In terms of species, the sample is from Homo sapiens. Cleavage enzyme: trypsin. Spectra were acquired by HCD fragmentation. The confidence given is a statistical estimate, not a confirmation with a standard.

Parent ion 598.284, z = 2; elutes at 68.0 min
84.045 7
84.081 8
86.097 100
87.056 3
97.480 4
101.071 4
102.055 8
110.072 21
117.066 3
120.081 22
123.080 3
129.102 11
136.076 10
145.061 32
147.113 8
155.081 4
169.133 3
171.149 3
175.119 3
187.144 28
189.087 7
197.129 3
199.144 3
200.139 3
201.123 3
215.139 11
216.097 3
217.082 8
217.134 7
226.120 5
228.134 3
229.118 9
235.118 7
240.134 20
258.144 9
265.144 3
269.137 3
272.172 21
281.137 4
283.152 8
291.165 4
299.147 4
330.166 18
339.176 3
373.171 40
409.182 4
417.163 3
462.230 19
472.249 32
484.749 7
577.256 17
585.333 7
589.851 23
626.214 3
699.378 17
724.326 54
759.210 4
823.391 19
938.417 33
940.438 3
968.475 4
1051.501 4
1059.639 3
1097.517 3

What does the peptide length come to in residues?
A total of 11 residues.

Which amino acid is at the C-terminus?
Residue: lysine (K).

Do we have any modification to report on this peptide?
Yes, this peptide has carbamylation on the N-terminus.

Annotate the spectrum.
147.113 (y1) | 291.165 (y3) | 462.230 (y5) | 577.256 (y6) | 724.326 (y7) | 823.391 (y8) | 938.417 (y9) | 1051.501 (y10) | 145.061 (b1) | 258.144 (b2) | 373.171 (b3) | 129.102 (y1-H2O) | 240.134 (b2-H2O) | 117.066 (a1) | 201.123 (ID-CO internal) | 229.118 (ID internal) | 84.081 (K-NH3 immonium) | 86.097 (L/I immonium) | 87.056 (N immonium) | 120.081 (F immonium)

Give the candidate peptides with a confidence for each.
(+43.01)-TIDVFDGNSGK (0.99)

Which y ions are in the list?
y1, y3, y5, y6, y7, y8, y9 and y10.

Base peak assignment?
m/z 86.097: L/I immonium, the immonium ion of leucine or isoleucine.

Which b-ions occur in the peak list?
b1, b2 and b3.